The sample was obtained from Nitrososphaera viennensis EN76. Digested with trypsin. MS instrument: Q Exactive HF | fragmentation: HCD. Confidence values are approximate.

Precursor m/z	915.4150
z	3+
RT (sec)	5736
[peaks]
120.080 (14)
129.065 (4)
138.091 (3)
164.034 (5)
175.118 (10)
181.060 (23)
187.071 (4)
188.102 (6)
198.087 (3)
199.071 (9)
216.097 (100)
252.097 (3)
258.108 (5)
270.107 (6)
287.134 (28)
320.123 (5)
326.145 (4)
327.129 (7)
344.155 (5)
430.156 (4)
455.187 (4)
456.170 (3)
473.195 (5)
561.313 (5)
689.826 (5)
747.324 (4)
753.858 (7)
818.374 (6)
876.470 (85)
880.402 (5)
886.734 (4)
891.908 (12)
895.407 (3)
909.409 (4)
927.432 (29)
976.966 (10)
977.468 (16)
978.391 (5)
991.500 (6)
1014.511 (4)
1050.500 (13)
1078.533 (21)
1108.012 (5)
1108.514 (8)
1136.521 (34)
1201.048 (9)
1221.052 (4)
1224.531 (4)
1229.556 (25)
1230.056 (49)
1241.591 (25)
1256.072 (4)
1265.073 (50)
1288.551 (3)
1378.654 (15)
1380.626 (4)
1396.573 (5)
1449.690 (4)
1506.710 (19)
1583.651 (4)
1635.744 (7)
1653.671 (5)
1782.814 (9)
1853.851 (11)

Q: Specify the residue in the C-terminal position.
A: Arginine (R).

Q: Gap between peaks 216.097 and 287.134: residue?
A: The gap comes to 71.037. The residue that fits is alanine (A), residue mass 71.037.

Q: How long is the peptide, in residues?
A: 25 residues.

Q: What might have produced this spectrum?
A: SQAGEGDFVAFEGAHYSDPAFSWLR (99%)

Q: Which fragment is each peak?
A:
- b2, 216.097
- y7, 876.470
- y23++, 1265.073
- y22++ 13C, 1230.056
- y20++, 1136.521
- y16++, 927.432
- b3, 287.134
- y10, 1241.591
- y22++, 1229.556
- y9, 1078.533
- y13, 1506.710
- y17++ 13C, 977.468
- y11, 1378.654
- imm F, 120.080
- y18++, 1050.500
- y15++, 891.908
- y16, 1853.851
- y17++, 976.966
- y1, 175.118
- y21++, 1201.048
- y15, 1782.814
- b2-NH3, 199.071
- y19++ 13C, 1108.514
- b4-NH3, 327.129
- y14, 1635.744
- y13++, 753.858
- y8, 991.500
- b3-NH3, 270.107
- y14++, 818.374
- a2, 188.102
- y4, 561.313
- y19++, 1108.012
- y11++, 689.826
- internal AGE, 258.108
- b4, 344.155
- internal GDF, 320.123
- b5, 473.195
- precursor-H2O+++, 909.409
- y22-NH3++, 1221.052
- y12, 1449.690
- internal GE, 187.071
- internal AG, 129.065
- b5-H2O, 455.187
- y23-H2O++, 1256.072
- b4-H2O, 326.145
- b5-NH3, 456.170
- b2-H2O, 198.087

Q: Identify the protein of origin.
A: Putative quinoprotein glucose/ sorbosone dehydrogenase (NVIE_005600, A0A060HHD1), residues 299 to 323.

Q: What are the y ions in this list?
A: y1, y4, y7, y8, y9, y10, y11, y12, y13, y14, y15, y16, y17, y18, y19, y20, y21, y22 and y23.